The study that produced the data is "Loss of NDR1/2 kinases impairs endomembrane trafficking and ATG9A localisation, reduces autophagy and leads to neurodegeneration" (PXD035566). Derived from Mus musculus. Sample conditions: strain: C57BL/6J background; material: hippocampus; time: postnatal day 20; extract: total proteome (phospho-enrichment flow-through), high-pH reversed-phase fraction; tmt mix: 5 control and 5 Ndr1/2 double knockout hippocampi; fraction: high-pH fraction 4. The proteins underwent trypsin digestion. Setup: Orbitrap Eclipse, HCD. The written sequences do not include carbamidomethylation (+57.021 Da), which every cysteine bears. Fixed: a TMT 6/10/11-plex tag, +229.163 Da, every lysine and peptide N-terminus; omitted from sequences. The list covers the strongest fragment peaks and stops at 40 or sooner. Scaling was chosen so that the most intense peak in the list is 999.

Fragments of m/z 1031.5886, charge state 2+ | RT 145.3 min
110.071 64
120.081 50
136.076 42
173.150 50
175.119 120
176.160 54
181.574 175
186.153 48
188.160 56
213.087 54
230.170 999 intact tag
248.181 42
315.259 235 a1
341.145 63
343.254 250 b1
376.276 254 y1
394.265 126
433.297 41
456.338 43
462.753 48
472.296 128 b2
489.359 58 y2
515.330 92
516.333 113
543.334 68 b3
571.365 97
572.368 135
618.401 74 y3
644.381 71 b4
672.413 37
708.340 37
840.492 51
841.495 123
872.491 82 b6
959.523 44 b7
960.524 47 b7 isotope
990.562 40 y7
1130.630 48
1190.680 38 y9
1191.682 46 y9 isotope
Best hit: IEATLDSLGISDELK
Confidence in the match: 0.99
Other candidates: none
Theoretical neutral mass: 2061.1611 Da
Mass error: +0.8 ppm
Cleavages seen: 10 of 14
Protein: Tyrosine-protein kinase receptor TYRO3 (Tyro3, P55144)
Location: 481-495
Organism: Mus musculus